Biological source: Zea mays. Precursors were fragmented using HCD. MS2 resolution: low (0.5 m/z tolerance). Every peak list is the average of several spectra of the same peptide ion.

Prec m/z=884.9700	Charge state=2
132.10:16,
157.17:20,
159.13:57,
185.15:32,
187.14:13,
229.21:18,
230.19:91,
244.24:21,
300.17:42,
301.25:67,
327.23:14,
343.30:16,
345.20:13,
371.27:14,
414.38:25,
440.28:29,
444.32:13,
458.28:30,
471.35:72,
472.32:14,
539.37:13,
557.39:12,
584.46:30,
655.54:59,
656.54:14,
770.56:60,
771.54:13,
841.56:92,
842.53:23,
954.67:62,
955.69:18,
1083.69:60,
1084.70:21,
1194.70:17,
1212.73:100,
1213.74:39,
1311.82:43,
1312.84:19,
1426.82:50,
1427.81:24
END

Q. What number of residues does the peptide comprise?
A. 18 amino acid residues.

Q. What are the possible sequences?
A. {"SAALDVEELADALGLGPK": "confident, 99%"}

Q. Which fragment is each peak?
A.
  1212.73 y12
  841.56 y9
  230.19 b3
  471.35 y5
  301.25 y3
  954.67 y10
  770.56 y8
  1083.69 y11
  655.54 y7
  159.13 b2
  1426.82 y14
  1311.82 y13
  1213.74 y12 13C
  458.28 b5
  584.46 y6
  440.28 b5-H2O
  414.38 y4
  1427.81 y14 13C
  842.53 y9 13C
  244.24 y2
  1084.70 y11 13C
  1312.84 y13 13C
  955.69 y10 13C
  1194.70 y12-H2O
  343.30 b4
  472.32 y5 13C
  539.37 b6-H2O
  771.54 y8 13C
  557.39 b6

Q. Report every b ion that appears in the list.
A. b2, b3, b4, b5 and b6.

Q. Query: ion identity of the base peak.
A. That's y12 at m/z 1212.73, in other words the last 12 residues (EELADALGLGPK), charge 1+.

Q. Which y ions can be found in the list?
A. y2, y3, y4, y5, y6, y7, y8, y9, y10, y11, y12, y13 and y14.